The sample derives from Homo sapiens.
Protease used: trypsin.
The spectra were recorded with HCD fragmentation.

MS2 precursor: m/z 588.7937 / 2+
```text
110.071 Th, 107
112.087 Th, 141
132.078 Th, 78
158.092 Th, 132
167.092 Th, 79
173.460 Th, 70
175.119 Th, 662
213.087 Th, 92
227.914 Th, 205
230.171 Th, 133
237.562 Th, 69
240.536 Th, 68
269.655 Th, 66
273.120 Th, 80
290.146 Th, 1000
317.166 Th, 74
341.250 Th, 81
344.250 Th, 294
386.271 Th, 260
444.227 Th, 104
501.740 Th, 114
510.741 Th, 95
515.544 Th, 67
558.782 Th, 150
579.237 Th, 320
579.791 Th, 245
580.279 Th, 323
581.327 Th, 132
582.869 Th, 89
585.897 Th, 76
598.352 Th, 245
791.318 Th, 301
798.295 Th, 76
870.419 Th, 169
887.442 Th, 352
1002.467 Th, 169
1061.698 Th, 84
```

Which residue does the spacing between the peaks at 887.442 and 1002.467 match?
It works out to 115.025, which fits aspartate (D) (residue mass 115.027).

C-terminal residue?
Arginine, written R.

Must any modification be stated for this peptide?
Yes, the peptide bears a TMT 6/10/11-plex tag on the N-terminus.

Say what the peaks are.
112.087 [imm(R-NH3)]; 158.092 [y_1-NH3]; 175.119 [y_1]; 213.087 [int(PD)]; 230.171 [intact tag]; 273.120 [y_2-NH3]; 290.146 [y_2]; 386.271 [b_1]; 444.227 [b_6 2+]; 501.740 [b_7 2+]; 579.237 [y_5]; 579.791 [p-H2O 2+]; 580.279 [p-NH3 2+]; 581.327 [b_3-NH3]; 598.352 [b_3]; 791.318 [y_7]; 870.419 [b_6-NH3]; 887.442 [b_6]; 1002.467 [b_7]

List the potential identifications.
{"[TMT6plex]-RPDSSDDR": "strong"}

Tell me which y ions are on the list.
y1, y2, y5 and y7.